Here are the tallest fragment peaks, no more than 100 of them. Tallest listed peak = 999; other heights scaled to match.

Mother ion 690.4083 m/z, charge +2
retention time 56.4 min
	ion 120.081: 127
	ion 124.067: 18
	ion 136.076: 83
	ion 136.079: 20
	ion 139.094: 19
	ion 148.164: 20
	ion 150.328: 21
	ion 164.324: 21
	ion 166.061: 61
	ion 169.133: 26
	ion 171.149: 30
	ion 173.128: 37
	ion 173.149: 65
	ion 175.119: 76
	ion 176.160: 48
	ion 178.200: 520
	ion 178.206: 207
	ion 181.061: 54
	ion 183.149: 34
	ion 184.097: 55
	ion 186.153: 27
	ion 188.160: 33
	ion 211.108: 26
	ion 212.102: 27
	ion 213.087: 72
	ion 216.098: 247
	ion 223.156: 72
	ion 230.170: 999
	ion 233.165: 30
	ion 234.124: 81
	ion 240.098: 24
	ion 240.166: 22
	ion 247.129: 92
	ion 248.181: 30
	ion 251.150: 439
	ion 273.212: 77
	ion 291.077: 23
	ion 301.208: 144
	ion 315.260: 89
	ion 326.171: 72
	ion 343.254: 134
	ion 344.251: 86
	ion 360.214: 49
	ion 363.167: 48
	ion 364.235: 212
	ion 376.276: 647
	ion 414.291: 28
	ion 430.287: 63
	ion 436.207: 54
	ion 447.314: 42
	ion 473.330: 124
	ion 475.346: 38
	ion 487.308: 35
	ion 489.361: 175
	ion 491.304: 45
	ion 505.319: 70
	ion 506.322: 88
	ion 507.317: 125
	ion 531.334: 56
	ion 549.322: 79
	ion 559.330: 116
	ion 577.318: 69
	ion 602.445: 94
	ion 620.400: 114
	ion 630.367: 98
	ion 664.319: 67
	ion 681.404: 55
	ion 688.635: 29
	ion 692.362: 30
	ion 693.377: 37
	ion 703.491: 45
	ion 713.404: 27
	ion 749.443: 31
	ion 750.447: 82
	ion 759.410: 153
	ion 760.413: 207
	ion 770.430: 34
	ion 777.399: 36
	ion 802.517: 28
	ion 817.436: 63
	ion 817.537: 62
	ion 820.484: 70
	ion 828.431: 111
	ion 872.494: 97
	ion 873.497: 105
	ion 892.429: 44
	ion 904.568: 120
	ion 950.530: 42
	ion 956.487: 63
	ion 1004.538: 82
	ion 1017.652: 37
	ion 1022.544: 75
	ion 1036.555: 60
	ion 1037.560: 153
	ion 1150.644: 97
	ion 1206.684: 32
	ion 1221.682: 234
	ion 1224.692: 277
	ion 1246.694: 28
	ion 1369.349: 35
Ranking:
  SQFLSNTIIK(+229.16) 98%
Elemental formula: C60[13C]4H107N14[15N]O18
Theoretical neutral mass: 1378.8023 Da
Precursor mass error: -0.2 ppm
Matched intensity: 29%
Bond coverage: 8 of 9
Source protein: 3 beta-hydroxysteroid dehydrogenase/Delta 5-->4-isomerase type 3 (Hsd3b3, P26150)
Organism: Mus musculus
Neutral mass: 1378.802 Da
Order not fixed by the main ion series: S1-Q2
Fragment annotation:
120.081	imm F
216.098	b2
230.170	intact tag
363.167	b3
376.276	y1
489.361	y2
602.445	y3
681.404	p-H2O 2+
703.491	y4
817.537	y5
904.568	y6
1004.538	b9
1017.652	y7
Another precursor seems to contribute: (+229.16)-LSEAELMK(+229.16) (2+, m/z 689.90): b2 430.287, y2 507.317, b3 559.330, y3 620.400, b4 630.367, y4 749.443, b5 759.410, y5 820.484, b6 872.494, y7 1036.555

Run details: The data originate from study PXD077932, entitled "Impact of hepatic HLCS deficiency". Origin (species): Mus musculus. Conditions of this sample: run type: fraction series; material: liver; genotype: Hlcs floxed; time: 24 h fasted; tmt mix: eGFP-injected control and iCre-injected Hlcs liver knockout; fraction: 3. Digested with trypsin. MS instrument: Orbitrap Fusion Lumos | fragmentation: HCD.